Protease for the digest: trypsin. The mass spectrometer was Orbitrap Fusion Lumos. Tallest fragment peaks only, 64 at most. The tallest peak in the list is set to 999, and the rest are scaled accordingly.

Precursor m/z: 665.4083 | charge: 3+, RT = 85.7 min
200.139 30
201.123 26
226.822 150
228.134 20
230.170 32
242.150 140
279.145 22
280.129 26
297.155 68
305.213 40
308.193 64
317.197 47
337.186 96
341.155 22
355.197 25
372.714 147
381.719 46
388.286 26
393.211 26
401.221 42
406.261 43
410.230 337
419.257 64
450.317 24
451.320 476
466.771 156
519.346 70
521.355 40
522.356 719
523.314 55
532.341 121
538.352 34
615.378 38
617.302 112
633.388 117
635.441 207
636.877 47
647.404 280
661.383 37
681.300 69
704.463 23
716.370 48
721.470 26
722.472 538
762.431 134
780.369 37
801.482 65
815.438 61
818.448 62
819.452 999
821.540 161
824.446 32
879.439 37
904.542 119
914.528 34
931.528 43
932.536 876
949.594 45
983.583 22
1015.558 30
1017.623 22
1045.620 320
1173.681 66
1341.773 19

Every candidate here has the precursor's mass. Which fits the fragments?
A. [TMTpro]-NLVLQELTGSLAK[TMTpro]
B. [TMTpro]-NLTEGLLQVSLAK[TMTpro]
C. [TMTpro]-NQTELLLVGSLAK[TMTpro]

B: [TMTpro]-NLTEGLLQVSLAK[TMTpro].

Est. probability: 0.99
Peak annotations: 200.14 [int. QV-CO], 201.12 [int. SL], 228.13 [int. QV], 242.15 [int. LQ], 305.21 [whole tag], 419.26 [b1], 451.32 [y1], 522.36 [y2], 532.34 [b2], 615.38 [b3-H2O], 633.39 [b3], 635.44 [y3], 704.46 [y4-H2O], 722.47 [y4], 762.43 [b4], 819.45 [b5], 821.54 [y5], 904.54 [a6], 914.53 [b6-H2O], 932.54 [b6], 949.59 [y6], 1017.62 [a7], 1045.62 [b7], 1173.68 [b8], 1341.77 [b10-H2O]